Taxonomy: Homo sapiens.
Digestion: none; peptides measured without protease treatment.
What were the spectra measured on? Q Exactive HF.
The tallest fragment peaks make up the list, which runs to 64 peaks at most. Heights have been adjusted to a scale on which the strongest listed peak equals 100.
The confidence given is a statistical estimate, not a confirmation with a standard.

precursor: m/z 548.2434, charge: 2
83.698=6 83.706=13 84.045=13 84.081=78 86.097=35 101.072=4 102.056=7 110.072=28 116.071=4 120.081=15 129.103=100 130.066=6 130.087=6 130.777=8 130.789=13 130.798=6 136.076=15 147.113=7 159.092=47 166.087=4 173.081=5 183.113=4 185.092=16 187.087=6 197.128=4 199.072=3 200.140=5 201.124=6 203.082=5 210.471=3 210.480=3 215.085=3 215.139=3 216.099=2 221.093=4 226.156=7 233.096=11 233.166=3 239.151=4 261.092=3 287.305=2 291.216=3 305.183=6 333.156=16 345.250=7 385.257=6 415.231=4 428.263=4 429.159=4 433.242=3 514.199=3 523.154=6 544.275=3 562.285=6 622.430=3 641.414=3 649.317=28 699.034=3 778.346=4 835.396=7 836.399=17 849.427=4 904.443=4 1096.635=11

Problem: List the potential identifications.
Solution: EMWSEQSAK [almost certain]

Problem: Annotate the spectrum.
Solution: 147.113 [y1], 305.183 [y3], 433.242 [y4], 562.285 [y5], 649.317 [y6], 835.396 [y7], 261.092 [b2], 129.103 [y1-H2O], 130.087 [y1-NH3], 200.140 [y2-H2O], 201.124 [y2-NH3], 415.231 [y4-H2O], 544.275 [y5-H2O], 429.159 [b3-H2O], 102.056 [a1], 233.096 [a2], 84.045 [immonium E-H2O], 84.081 [immonium K-NH3], 101.072 [immonium Q], 159.092 [immonium W]

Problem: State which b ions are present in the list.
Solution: b2.

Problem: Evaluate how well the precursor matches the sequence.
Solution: Against the calculated m/z of 548.2424, the error is +1.8 ppm.

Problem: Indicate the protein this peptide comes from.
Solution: High mobility group protein B2 (HMGB2, P26583), residues 131 to 139.